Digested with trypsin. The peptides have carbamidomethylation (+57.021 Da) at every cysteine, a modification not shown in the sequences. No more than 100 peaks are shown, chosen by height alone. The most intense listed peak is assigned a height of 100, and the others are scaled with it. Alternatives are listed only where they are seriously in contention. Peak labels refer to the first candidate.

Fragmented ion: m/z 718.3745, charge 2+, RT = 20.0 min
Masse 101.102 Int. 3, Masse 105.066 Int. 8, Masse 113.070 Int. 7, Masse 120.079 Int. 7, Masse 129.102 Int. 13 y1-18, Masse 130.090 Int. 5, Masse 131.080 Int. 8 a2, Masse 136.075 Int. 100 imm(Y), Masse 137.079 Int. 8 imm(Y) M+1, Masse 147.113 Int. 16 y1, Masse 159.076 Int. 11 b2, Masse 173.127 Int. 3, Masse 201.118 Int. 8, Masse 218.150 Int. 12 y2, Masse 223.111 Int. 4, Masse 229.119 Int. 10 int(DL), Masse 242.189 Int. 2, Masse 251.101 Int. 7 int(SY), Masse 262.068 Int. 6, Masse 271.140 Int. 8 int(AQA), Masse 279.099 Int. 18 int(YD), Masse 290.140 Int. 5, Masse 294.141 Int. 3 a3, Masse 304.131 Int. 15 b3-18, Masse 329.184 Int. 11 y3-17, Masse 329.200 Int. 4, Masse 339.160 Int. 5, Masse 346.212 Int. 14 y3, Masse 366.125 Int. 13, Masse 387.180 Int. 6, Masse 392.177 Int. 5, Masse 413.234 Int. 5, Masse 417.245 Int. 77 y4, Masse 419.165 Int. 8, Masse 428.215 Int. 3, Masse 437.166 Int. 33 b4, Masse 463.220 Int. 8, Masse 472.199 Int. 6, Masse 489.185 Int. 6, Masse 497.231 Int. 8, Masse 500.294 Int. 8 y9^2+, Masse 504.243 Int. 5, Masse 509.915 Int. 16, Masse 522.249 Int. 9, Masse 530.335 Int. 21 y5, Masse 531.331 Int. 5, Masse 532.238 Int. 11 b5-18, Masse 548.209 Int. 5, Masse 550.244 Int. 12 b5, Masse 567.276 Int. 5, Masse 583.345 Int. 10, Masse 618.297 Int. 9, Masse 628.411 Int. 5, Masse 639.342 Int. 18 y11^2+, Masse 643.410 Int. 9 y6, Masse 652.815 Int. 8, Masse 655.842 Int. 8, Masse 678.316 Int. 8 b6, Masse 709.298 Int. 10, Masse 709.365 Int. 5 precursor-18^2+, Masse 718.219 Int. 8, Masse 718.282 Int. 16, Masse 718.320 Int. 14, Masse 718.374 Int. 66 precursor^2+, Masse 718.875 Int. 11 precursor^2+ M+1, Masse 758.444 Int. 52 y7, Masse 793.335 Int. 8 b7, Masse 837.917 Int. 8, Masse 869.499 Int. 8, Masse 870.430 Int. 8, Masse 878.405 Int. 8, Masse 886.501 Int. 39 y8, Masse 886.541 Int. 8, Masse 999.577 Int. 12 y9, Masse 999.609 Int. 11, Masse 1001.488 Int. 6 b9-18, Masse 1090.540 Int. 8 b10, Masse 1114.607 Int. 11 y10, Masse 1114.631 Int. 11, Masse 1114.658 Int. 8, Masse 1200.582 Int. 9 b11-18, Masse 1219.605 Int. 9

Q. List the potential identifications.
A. ASYDLQDLLAQAK
Confidence in the match: 0.99

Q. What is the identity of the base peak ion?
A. The ion imm(Y) accounts for m/z 136.075: the immonium ion of tyrosine.

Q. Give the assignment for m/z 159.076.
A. m/z 159.076 is assigned as b2, that is, the first 2 residues (AS), charge 1+.

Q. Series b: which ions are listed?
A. b2, b4, b5, b6, b7 and b10.

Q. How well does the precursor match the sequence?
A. Theory gives m/z 718.3750; the error is then -0.7 ppm.